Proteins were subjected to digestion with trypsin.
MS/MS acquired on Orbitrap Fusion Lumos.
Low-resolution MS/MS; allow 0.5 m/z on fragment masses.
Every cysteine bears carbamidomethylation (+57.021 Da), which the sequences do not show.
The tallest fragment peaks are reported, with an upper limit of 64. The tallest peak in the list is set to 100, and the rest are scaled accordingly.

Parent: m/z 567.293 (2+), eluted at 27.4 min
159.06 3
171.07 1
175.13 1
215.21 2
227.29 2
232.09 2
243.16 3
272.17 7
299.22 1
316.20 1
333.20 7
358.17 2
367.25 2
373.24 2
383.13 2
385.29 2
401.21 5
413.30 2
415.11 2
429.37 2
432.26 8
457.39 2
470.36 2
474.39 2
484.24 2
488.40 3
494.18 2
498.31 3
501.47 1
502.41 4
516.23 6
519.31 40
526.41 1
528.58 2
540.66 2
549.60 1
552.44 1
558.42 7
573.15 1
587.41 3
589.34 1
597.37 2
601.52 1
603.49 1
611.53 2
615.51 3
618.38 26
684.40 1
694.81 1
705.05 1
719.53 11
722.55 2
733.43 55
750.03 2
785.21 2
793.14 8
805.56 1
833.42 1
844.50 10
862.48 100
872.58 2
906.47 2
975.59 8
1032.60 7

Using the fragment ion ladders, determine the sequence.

From precursor m/z 567.293 and charge 2+, the neutral mass comes to 1132.571 Da.

Reading the y ions from the C-terminus, with water plus a proton (19.018) as the start:
y2 232.09: +213.07 = possibly G + R, or N + V (order not shown)
y3 333.20: +101.11 = T
y4 432.26: +99.06 = V
y5 519.31: +87.05 = S
y6 618.38: +99.07 = V
y7 733.43: +115.05 = D
y8 862.48: +129.05 = E
y9 975.59: +113.11 = L/I
y10 1032.60: +57.01 = G
From: last y ion; to: whole peptide (MH+); difference: 100.98 = T

The b series goes from the N-terminus, and its starting value is a proton (1.007):
b2 159.06: +158.05 = possibly A + S, or G + T (order not shown)
b3 272.17: +113.11 = L/I
b4 401.21: +129.04 = E
b5 516.23: +115.02 = D

Together the steps give TGLEDVSVT(213.07 Da), with each open stretch written as its mass. L = Leu or Ile.

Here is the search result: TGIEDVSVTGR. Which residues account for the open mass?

The gap of 213.07 is GR, calculated 213.123.
Its calculated mass is 1132.572 Da, and the precursor gives 1132.571.

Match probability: 99%
Peaks accounted for: y8 = 862.48, y7 = 733.43, y5 = 519.31, y6 = 618.38, y8-18 = 844.50, y4 = 432.26, y9 = 975.59, b3 = 272.17, precursor-18(2+) = 558.42, y10 = 1032.60, y3 = 333.20, b5 = 516.23, b4 = 401.21, b5-18 = 498.31, b2 = 159.06, a6 = 587.41, y7-18(2+) = 358.17, a4 = 373.24, b6-18 = 597.37, y2 = 232.09